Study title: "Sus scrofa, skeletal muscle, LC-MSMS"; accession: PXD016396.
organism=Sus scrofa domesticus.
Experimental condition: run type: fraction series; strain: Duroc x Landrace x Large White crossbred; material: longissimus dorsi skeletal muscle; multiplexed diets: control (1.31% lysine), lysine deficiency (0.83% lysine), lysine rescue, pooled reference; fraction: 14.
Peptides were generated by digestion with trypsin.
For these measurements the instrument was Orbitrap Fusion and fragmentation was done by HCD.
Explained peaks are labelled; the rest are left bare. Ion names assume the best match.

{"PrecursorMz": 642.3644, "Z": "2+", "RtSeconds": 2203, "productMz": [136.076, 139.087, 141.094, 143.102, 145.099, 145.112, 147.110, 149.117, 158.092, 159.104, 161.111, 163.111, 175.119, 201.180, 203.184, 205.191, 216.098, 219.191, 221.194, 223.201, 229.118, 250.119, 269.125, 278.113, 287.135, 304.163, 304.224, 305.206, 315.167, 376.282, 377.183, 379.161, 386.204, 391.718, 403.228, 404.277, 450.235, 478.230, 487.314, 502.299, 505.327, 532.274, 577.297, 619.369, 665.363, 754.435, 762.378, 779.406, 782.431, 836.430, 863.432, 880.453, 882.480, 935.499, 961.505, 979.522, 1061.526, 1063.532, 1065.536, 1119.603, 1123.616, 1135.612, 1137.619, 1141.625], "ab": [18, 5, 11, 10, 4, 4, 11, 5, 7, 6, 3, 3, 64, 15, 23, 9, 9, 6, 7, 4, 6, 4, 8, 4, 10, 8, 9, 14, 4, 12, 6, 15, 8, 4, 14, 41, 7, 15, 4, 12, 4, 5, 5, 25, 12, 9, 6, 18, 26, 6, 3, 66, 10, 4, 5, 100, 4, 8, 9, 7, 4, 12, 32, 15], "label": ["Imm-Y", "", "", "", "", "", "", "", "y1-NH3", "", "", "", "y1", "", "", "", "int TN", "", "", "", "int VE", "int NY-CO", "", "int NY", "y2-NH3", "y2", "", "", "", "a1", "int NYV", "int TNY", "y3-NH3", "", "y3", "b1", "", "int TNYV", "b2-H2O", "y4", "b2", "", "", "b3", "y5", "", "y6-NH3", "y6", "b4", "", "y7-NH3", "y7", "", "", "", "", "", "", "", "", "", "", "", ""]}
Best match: (+304.21)-VTNYVVER
Probability: 0.99
Elemental formula: C50[13C]7H94N15[15N]O17; Monoisotopic mass: 1282.7188 Da; Mass error: -3.5 ppm; Matched intensity: 51%; Bond coverage: 7 of 7; Observed mass: 1282.714 Da; Residues whose order the peaks leave open: none